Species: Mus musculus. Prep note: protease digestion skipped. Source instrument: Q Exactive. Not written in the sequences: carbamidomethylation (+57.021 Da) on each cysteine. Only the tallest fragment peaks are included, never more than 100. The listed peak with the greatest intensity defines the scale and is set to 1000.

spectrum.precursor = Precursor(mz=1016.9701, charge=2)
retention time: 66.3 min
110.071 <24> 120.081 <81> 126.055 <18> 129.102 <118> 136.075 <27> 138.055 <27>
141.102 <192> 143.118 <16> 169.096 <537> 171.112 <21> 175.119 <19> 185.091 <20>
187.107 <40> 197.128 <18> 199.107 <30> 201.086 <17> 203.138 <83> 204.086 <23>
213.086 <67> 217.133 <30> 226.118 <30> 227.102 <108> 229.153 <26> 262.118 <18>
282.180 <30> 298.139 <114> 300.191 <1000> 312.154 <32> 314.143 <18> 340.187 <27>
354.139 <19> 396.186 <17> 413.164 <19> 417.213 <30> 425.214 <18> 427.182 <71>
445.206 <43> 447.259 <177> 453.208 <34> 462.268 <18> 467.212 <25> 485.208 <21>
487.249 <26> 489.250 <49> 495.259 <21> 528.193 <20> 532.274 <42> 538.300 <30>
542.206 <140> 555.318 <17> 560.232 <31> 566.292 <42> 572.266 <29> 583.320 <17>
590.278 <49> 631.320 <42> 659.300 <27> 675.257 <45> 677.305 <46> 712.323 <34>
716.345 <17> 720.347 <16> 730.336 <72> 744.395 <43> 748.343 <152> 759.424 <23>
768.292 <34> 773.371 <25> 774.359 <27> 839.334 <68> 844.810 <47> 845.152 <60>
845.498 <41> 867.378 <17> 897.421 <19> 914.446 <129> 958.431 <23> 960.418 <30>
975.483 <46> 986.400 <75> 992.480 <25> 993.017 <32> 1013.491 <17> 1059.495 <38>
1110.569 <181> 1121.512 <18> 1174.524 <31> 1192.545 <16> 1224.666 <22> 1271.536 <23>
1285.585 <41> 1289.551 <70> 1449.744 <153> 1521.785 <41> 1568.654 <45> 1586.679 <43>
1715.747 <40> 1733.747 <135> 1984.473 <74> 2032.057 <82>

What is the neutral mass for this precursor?
2031.926 Da, which is the difference m/z − 1.00728 multiplied by 2.

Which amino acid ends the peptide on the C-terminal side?
L/I, that is, leucine or isoleucine.

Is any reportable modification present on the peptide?
No modifications to list.

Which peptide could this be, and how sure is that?
TDKSSASAPDVDDPEAFPAL (confident, 99%)

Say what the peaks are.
{"203.138": "y2", "300.191": "y3", "447.259": "y4", "744.395": "y7", "1285.585": "y12", "590.278": "b6", "677.305": "b7", "748.343": "b8", "960.418": "b10", "1059.495": "b11", "1174.524": "b12", "1289.551": "b13", "1586.679": "b16", "1733.747": "b17", "867.378": "b17 2+", "282.180": "y3-H2O", "572.266": "b6-H2O", "659.300": "b7-H2O", "730.336": "b8-H2O", "1271.536": "b13-H2O", "1568.654": "b16-H2O", "1715.747": "b17-H2O", "720.347": "a8", "298.139": "int PEA", "312.154": "int PDV", "413.164": "int DPEA", "427.182": "int PDVD", "445.206": "int PEAF", "542.206": "int PDVDD", "120.081": "F immonium"}

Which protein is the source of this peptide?
SERPINE1 mRNA-binding protein 1 (Serbp1, Q9CY58), residues 387 to 406.

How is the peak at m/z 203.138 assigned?
The m/z 203.138 peak is y2, meaning the last 2 residues (AL), charge 1+.

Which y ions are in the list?
y2, y3, y4, y7 and y12.